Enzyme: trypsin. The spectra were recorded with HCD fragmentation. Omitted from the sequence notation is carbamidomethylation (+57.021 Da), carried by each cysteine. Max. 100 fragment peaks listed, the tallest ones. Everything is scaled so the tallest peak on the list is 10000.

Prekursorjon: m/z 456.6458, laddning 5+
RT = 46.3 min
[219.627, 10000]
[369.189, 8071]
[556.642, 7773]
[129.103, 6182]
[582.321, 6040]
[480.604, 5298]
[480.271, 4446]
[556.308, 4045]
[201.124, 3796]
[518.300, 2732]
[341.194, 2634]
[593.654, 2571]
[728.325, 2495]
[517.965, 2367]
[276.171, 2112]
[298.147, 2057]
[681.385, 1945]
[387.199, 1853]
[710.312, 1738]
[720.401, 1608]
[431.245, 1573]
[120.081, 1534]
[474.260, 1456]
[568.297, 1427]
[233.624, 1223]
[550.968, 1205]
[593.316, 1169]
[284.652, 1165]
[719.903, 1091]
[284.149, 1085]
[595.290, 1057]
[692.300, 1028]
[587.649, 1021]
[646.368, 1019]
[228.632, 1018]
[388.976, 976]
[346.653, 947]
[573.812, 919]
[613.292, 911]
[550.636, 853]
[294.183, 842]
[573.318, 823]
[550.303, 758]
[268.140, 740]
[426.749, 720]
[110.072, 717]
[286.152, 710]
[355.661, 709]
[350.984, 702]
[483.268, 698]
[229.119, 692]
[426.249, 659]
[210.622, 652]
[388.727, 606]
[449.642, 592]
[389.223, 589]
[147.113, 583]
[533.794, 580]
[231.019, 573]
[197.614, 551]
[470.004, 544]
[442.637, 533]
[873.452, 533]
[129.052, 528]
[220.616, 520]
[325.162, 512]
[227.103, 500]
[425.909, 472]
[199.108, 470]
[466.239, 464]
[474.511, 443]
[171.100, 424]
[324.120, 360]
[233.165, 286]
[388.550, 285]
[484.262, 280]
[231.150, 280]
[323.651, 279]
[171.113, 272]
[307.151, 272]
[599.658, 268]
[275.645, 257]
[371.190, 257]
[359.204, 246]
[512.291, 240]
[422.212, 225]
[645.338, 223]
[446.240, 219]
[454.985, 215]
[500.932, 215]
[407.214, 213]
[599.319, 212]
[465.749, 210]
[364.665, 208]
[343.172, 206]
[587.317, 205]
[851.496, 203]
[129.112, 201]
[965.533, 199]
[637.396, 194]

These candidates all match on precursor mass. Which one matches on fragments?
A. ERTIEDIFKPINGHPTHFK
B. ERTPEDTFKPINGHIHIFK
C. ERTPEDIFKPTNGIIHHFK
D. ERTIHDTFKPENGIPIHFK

Candidate C. b and y ions matched in the spectrum: 7 for A, 15 for B, 26 for C and 5 for D.

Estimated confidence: 99%
Interpreted peaks:
369.189,b3-H2O
556.642,y14(3+) isotope
129.103,y1-H2O
582.321,y10(2+)
480.604,y12(3+) isotope
480.271,y12(3+)
556.308,y14(3+)
201.124,internal-DI-CO
518.300,y13(3+) isotope
341.194,y5(2+)
728.325,b6
517.965,y13(3+)
276.171,y2-H2O
298.147,b5-H2O(2+)
681.385,y5
387.199,b3
710.312,b6-H2O
720.401,y12(2+) isotope
431.245,y3
120.081,imm F
568.297,y4
233.624,b4-H2O(2+)
284.652,y4(2+)
719.903,y12(2+)
595.290,b5-H2O
646.368,y11(2+)
573.812,y10-NH3(2+)
613.292,b5
294.183,y2
573.318,y10-H2O(2+)
268.140,b2-H2O
426.749,y7(2+) isotope
110.072,imm H
286.152,b2
355.661,b6-H2O(2+)
483.268,y8(2+)
229.119,internal-DI
426.249,y7(2+)
389.223,y6-NH3(2+)
147.113,y1
533.794,y9(2+)
227.103,internal-PE
199.108,internal-TP
466.239,b4-H2O
388.550,y10(3+)
171.113,internal-GI
307.151,b5(2+)
599.658,y15(3+) isotope
359.204,a3
599.319,y15(3+)
364.665,b6(2+)
851.496,y7
129.112,imm R
965.533,y8